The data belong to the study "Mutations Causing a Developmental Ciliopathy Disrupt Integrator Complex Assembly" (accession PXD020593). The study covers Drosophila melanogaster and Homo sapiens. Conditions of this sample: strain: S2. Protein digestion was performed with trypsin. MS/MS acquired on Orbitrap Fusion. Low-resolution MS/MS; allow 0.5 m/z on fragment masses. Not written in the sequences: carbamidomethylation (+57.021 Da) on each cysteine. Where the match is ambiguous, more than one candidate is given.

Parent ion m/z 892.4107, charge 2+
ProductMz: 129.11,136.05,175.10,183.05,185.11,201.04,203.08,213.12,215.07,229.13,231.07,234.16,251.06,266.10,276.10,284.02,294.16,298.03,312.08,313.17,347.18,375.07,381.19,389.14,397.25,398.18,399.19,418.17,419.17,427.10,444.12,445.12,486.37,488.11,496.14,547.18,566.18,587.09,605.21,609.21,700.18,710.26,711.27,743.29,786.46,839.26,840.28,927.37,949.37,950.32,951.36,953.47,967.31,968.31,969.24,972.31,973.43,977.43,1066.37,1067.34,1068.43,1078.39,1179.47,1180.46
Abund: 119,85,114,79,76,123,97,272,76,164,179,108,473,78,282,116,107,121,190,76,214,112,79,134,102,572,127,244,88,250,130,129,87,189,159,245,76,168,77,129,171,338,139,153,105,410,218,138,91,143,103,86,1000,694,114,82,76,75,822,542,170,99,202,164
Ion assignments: 175.10 -> y1 +R, 276.10 -> y2 +T, 347.18 -> y3 +A, 418.17 -> y4 +A, 547.18 -> y5 +E, 710.26 -> y6 +Y, 839.26 -> y7 +E, 967.31 -> y8 +Q, 1066.37 -> y9 +V, 1179.47 -> y10 +L, 231.07 -> b2 +ET, 445.12 -> b4 +VD, 605.21 -> b5 +C, 949.37 -> y8-18, 950.32 -> y8-17, 312.08 -> b3-18, 427.10 -> b4-18, 587.09 -> b5-18, 700.18 -> b6-18, 927.37 -> b8-18, 203.08 -> a2, 136.05 -> Y immonium, 419.17 -> y4 M+1, 711.27 -> y6 M+1, 840.28 -> y7 M+1, 951.36 -> y8-17 M+1, 968.31 -> y8 M+1, 1067.34 -> y9 M+1, 1180.46 -> y10 M+1
Interpretation: ETVDCLVQEYEAATR
Reliability: firm
Mods: only the fixed ones | Calculated monoisotopic mass: 1782.8094 Da | Precursor mass error: -1.4 ppm | Explained intensity: 61% | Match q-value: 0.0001 | From protein: Tubulin gamma-1 chain (gammaTub23C, P23257) | Protein positions: 431-445 | Protein's organism: Drosophila melanogaster | Observed mass: 1782.807 Da | Order taken from the database: E1-T2, V3-D4